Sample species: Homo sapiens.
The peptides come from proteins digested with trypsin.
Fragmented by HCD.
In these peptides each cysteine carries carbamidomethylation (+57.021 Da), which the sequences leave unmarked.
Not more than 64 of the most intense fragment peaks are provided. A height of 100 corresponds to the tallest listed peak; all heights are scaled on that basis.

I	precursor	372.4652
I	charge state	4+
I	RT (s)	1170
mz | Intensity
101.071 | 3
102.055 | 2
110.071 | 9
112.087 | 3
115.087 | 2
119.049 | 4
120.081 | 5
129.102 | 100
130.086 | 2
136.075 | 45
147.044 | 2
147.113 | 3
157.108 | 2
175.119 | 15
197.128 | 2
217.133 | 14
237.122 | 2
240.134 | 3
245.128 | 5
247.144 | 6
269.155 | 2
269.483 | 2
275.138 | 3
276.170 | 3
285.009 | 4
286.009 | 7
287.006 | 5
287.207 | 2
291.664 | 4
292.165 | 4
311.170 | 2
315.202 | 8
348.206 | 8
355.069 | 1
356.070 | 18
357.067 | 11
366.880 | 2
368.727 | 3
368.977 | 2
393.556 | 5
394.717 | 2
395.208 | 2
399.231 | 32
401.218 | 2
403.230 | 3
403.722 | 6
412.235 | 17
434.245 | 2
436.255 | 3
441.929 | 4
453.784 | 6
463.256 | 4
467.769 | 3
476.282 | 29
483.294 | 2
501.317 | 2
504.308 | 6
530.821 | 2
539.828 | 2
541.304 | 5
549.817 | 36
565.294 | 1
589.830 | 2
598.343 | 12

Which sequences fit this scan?
YKPFKQLHNRR [99%]

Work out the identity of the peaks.
y1 175.119, y4^2 291.664, y5^2 348.206, y6^2 412.235, y7^2 476.282, y8^2 549.817, y8^3 366.880, y9^2 598.343, y9^3 399.231, y10^3 441.929, b2 292.165, y1-H2O 157.108, y4-NH3 565.294, y6-NH3^2 403.722, y7-NH3^2 467.769, y8-NH3^2 541.304, y9-NH3^2 589.830, b2-NH3 275.138, int(PF-CO) 217.133, int(PF) 245.128, int(FK) 276.170, int(KPFK) 501.317, Imm-Q 101.071, Imm-H 110.071, Imm-R-NH3 112.087, Imm-F 120.081, Imm-Y 136.075

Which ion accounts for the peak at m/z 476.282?
That peak, m/z 476.282, is y7^2: the last 7 residues (KQLHNRR), charge 2+.

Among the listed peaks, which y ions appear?
y1, y4, y5, y6, y7, y8, y9 and y10.

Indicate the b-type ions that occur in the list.
b2.

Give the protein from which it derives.
Poly [ADP-ribose] polymerase 1 (PARP1, P09874), residues 848 to 858.